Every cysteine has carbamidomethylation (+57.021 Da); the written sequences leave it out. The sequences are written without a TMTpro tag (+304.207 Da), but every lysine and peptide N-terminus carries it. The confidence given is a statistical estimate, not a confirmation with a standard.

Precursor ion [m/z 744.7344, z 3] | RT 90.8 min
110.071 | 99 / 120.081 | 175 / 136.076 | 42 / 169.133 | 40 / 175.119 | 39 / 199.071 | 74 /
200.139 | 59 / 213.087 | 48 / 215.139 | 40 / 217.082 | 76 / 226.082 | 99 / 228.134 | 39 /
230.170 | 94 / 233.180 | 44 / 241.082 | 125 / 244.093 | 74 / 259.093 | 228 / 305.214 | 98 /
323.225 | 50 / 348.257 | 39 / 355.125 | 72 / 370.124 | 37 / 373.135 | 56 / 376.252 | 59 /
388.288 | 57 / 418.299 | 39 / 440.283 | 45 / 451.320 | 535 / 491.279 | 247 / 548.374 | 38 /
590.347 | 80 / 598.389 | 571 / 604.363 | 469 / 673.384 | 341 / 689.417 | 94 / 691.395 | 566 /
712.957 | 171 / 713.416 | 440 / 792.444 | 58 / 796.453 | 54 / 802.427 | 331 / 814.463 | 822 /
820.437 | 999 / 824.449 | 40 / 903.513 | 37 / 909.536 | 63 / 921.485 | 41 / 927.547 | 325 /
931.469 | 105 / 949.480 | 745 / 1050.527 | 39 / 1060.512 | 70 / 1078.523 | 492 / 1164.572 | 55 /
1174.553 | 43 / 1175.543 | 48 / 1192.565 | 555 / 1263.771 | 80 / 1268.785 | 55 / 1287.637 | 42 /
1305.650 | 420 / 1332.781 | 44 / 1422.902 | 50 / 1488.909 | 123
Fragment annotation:
451.320,y1 +K
598.389,y2 +F
713.416,y3 +D
814.463,y4 +T
927.547,y5 +L
376.252,b1 +A
491.279,b2 +D
604.363,b3 +L
691.395,b4 +S
820.437,b5 +E
949.480,b6 +E
1078.523,b7 +E
1192.565,b8 +N
1305.650,b9 +L
796.453,y4-H2O
909.536,y5-H2O
673.384,b4-H2O
802.427,b5-H2O
931.469,b6-H2O
1060.512,b7-H2O
1174.553,b8-H2O
1175.543,b8-NH3
1287.637,b9-H2O
348.257,a1
792.444,a5
921.485,a6
1050.527,a7
1164.572,a8
199.071,int. SE-H2O
200.139,int. NL-CO
215.139,int. LT
217.082,int. SE
226.082,int. EN-H2O
228.134,int. NL
241.082,int. EE-H2O
244.093,int. EN
259.093,int. EE
355.125,int. EEN-H2O
373.135,int. EEN
120.081,immonium F
305.214,cleaved tag
ID: ADLSEEENLLTDFK
Confidence in the match: very high
Modifications: only the fixed ones; Elemental formula: C86[13C]14H160N18[15N]4O34; Calculated monoisotopic mass: 2231.1818 Da; Precursor error: -0.2 ppm; Bond coverage: 13 of 13; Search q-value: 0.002; From protein: Receptor-type tyrosine-protein phosphatase zeta (Ptprz1, Q62656); Location: 573-586; Organism: Rattus norvegicus; Residues whose order the peaks leave open: none

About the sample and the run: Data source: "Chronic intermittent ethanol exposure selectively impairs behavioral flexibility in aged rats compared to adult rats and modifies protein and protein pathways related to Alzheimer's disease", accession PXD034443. Sample from Rattus norvegicus. Sample details: material: hippocampus; time: young adult (8 weeks old at start); tmt mix: ethanol gavage and water gavage rats; fraction: 16. Protease for the digest: trypsin. The data come from Q Exactive HF.